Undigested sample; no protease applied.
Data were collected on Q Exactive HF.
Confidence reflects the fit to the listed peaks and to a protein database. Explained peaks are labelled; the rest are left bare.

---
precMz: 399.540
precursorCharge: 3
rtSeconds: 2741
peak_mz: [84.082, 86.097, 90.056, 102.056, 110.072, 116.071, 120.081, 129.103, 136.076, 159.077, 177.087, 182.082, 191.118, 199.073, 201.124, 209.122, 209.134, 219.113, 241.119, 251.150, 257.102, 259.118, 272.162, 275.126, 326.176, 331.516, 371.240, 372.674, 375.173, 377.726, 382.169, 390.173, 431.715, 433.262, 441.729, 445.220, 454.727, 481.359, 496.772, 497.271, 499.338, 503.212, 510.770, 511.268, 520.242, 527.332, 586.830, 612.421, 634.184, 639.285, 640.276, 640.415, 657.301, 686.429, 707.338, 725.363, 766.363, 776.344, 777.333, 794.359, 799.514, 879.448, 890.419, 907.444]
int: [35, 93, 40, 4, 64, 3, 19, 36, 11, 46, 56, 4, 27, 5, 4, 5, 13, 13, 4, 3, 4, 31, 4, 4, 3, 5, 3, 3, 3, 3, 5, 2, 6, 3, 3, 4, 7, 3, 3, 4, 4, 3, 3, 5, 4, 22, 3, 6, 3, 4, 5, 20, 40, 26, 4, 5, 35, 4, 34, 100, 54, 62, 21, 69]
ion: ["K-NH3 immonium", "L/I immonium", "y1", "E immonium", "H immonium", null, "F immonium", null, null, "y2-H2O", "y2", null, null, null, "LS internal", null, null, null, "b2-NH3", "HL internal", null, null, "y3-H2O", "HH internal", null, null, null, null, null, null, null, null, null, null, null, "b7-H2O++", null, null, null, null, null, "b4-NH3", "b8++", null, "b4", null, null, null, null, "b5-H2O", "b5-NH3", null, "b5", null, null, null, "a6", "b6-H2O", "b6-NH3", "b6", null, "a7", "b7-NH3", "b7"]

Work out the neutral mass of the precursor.
Neutral mass = 3 × (m/z − 1.00728) = 1195.598 Da.

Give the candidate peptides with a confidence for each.
KEFDHHLLSA
Match confidence: 0.99

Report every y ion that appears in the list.
y1 and y2.

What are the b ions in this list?
b4, b5, b6, b7 and b8.

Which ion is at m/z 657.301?
The peak at m/z 657.301 is b5: the first 5 residues (KEFDH), charge 1+.